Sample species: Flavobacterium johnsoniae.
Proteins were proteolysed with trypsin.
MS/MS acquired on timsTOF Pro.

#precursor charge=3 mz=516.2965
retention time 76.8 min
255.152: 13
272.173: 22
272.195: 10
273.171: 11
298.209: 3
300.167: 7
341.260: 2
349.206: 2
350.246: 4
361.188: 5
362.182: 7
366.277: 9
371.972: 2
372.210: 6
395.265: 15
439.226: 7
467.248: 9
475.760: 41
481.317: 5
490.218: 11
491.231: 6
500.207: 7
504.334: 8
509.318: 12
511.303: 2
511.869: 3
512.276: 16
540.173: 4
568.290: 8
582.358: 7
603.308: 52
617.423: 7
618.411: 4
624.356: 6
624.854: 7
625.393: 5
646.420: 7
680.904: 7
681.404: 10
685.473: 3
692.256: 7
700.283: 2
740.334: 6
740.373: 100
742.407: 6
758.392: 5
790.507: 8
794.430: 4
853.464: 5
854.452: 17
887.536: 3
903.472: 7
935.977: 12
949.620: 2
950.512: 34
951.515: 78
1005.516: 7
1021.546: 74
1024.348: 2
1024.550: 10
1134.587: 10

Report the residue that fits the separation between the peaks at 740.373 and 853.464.
Gap: 113.091 | Match: leucine or isoleucine (L/I) | Residue mass: 113.084

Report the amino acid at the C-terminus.
It is arginine (R).

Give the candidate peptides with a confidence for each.
1. WLLLAPIHLEEGR 0.99

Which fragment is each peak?
| m/z | ion |
|---|---|
| 361.188 | y3 |
| 490.218 | y4 |
| 603.308 | y5 |
| 740.373 | y6 |
| 853.464 | y7 |
| 950.512 | y8 |
| 475.760 | y8++ |
| 1021.546 | y9 |
| 624.356 | y11++ |
| 680.904 | y12++ |
| 300.167 | b2 |
| 467.248 | y8-NH3++ |
| 272.173 | a2 |
| 395.265 | LLAP internal |
| 624.854 | y11++ iso1 |
| 681.404 | y12++ iso1 |

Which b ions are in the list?
b2.

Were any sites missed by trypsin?
No site was missed.